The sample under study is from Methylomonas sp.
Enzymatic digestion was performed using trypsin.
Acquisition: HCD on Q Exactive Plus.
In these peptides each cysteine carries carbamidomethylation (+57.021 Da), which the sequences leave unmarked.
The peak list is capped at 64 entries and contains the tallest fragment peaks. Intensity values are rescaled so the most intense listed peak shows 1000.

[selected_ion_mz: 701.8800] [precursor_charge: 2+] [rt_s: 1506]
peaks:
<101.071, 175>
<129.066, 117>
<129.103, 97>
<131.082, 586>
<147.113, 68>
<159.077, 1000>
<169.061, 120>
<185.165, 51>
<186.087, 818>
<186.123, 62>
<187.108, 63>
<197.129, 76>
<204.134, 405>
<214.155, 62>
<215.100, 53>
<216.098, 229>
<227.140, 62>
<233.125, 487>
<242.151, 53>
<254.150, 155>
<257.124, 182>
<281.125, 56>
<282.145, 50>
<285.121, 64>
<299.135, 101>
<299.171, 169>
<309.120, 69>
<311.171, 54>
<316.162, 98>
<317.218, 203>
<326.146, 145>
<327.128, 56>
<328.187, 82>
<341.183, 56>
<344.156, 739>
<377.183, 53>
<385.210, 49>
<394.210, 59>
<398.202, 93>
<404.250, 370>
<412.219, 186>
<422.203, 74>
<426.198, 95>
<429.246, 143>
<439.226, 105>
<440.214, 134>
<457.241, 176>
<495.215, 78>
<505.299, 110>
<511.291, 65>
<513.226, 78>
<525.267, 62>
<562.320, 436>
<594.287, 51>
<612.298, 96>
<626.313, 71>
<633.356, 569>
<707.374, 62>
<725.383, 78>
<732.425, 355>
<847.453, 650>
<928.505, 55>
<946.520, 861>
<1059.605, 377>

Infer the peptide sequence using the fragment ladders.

Precursor at m/z 701.8800 and 2+, hence neutral mass 1401.745 Da.

y series read C-terminus first; origin at water plus a proton (19.018):
y1 147.113: +128.095 = K
y2 204.134: +57.021 = G
y3 317.218: +113.084 = L/I
y4 404.250: +87.032 = S
y5 505.299: +101.049 = T
y6 562.320: +57.021 = G
y7 633.356: +71.036 = A
y8 732.425: +99.069 = V
y9 847.453: +115.028 = D
y10 946.520: +99.067 = V
y11 1059.605: +113.085 = L/I
What is left from the last y ion to MH+: 343.15 = a gap that this step does not resolve

b series (read from the N-terminus; start 1.007, a proton):
b2 159.077: +158.070 = perhaps A + S, or G + T (order unknown)
b3 216.098: +57.021 = G
b4 344.156: +128.058 = Q
b5 457.241: +113.085 = L/I

Sequence with mass gaps: (158.070 Da)GQLVDVAGTSLGK. Read L as L or I.

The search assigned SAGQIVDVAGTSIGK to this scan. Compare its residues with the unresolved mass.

Gap 158.070 -> SA (158.069)
Whole peptide: calculated 1401.746 Da, measured 1401.745.

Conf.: 99%
Peak identities: 147.113 is y1 | 204.134 is y2 | 317.218 is y3 | 404.250 is y4 | 505.299 is y5 | 562.320 is y6 | 633.356 is y7 | 732.425 is y8 | 847.453 is y9 | 946.520 is y10 | 1059.605 is y11 | 159.077 is b2 | 216.098 is b3 | 344.156 is b4 | 457.241 is b5 | 129.103 is y1-H2O | 186.123 is y2-H2O | 187.108 is y2-NH3 | 928.505 is y10-H2O | 326.146 is b4-H2O | 327.128 is b4-NH3 | 439.226 is b5-H2O | 440.214 is b5-NH3 | 131.082 is a2 | 316.162 is a4 | 429.246 is a5 | 129.066 is int. AG | 186.087 is int. GQ | 214.155 is int. QI-CO | 242.151 is int. QI | 257.124 is int. AGQ | 299.171 is int. GQI | 328.187 is int. IVD | 385.210 is int. VDVA | 101.071 is immonium Q